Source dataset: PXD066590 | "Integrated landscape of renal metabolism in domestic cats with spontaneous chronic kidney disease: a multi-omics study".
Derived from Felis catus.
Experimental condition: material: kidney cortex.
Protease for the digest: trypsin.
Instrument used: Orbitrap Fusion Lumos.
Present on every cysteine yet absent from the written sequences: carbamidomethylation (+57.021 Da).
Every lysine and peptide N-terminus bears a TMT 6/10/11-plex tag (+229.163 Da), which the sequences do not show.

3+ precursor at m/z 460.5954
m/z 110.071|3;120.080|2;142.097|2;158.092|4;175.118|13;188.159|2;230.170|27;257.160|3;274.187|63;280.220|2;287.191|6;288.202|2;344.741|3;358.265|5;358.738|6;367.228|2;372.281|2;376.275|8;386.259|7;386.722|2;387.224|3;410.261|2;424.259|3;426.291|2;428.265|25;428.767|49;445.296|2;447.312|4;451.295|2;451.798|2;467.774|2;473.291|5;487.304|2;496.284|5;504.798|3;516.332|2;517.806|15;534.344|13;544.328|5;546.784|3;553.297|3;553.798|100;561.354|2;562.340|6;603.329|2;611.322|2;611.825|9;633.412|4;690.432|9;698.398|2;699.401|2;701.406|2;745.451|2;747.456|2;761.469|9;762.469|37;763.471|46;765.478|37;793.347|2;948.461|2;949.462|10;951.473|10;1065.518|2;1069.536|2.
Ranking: {"KEMSGDVR": 0.99}
Modified residues: only the fixed ones
Calculated mass: 1378.7644 Da
Backbone bonds with an ion: 7 of 7
Protein: Annexin (ANXA6, A0ABI7Y8N5)
Species: Felis catus
Order taken from the database: none
Explained peaks:
y1-NH3 158.092
y1 175.118
intact tag 230.170
y2-NH3 257.160
y2 274.187
b2(2+) 358.738
b3(2+) 424.259
b4(2+) 467.774
b5(2+) 496.284
b6(2+) 553.798
b7(2+) 603.329
y7 793.347